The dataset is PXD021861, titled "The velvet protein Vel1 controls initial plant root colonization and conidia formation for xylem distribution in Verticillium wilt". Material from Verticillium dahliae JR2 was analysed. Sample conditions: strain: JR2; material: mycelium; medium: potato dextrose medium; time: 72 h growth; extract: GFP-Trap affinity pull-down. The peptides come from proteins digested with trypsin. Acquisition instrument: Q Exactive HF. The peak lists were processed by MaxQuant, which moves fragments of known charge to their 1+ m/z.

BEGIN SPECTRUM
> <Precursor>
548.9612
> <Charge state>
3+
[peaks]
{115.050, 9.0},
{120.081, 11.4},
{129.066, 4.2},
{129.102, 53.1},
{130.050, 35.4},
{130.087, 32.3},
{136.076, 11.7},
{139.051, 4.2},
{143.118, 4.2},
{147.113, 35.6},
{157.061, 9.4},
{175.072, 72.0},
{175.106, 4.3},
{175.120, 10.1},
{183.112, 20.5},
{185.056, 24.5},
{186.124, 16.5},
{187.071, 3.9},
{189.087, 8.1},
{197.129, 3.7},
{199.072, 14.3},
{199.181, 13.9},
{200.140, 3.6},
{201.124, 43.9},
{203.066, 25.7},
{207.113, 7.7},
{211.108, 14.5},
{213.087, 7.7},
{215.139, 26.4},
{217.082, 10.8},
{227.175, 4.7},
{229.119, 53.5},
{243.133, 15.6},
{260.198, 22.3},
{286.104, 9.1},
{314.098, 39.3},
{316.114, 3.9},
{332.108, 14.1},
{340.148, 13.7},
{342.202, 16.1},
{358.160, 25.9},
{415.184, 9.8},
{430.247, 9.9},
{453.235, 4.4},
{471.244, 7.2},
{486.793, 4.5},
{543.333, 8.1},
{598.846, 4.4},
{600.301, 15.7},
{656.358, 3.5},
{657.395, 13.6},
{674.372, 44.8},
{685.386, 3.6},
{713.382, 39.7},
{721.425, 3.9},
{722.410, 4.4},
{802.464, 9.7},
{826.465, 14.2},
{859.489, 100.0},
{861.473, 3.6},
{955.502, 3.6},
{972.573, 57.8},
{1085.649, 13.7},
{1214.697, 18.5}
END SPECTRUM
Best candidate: DSEVEIIGKGEEVIK, probability 99%
Elemental formula: C71H121N17O27 | Monoisotopic mass: 1643.8618 Da | Precursor mass error: -0.0 ppm | Explained intensity: 78% | Bond coverage: 10 of 14 | Protein: Elongation factor Tu (BJF96_g1463, A0A2J8D5X0) | Protein's organism: Verticillium dahliae | Order not shown by the fragments: D1-S2, G10-V13
Marked peaks: {"129.102": "y1-H2O", "130.087": "y1-NH3", "147.113": "y1", "175.072": "a2", "185.056": "b2-H2O", "186.124": "GK internal", "187.071": "GE internal", "189.087": "SE-CO internal", "199.072": "SE-H2O internal", "199.181": "II-CO internal", "201.124": "EV-CO internal", "203.066": "b2", "211.108": "EV-H2O internal", "215.139": "EI-CO internal", "217.082": "SE internal", "227.175": "II internal", "229.119": "EV internal", "243.133": "EI internal", "260.198": "y2", "314.098": "b3-H2O", "316.114": "GEE internal", "332.108": "b3", "340.148": "EVE-H2O internal", "342.202": "VEI internal", "358.160": "EVE internal", "415.184": "GEEV internal", "430.247": "y8^2", "471.244": "EVEI internal", "486.793": "y9^2", "543.333": "y10^2", "598.846": "y11-H2O^2", "656.358": "y6-H2O", "657.395": "y12^2", "674.372": "y6", "802.464": "y7", "859.489": "y8", "972.573": "y9", "1085.649": "y10", "1214.697": "y11"}